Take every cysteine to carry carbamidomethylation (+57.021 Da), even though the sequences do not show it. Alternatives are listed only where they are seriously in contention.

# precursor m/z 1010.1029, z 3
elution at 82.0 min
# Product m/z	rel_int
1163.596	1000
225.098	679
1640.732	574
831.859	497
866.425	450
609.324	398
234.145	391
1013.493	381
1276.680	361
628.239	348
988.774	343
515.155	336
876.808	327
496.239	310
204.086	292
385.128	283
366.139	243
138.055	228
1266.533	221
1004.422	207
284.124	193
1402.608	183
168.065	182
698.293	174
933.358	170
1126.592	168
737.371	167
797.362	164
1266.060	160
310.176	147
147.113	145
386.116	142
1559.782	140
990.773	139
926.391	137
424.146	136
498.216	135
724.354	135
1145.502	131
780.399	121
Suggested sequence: SHCIAEVENDEM[+15.9949]PADLPSLAADFVESK with a calcium ion in place of two protons (+37.947 Da); the site is not settled
How sure: 0.90
Fragment assignments: y1 at 147.113, b2 at 225.098, y2 at 234.145, internal PAD at 284.124, b3 at 385.128, b4 at 498.216, y5 at 609.324, b6 at 698.293, y6 at 724.354, y15^2 at 780.399, b7 at 797.362, y8 at 866.425, b15^2 at 876.808, b8 at 926.391, b16^2 at 933.358, p-CH4SO^3 at 988.774, p-NH3^3 at 1004.422, y11 at 1163.596, y23^2 at 1266.060, y12 at 1276.680, y25^2 at 1402.608, y15 at 1559.782

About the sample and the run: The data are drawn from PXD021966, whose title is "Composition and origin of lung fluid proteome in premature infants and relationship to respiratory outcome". Organism(s): Homo sapiens. Sample conditions: material: tracheal aspirate; clinical group: intubated premature infant with lung injury. Digestion protease: trypsin. Mass spectrometer: Q Exactive. Fragmentation method: HCD.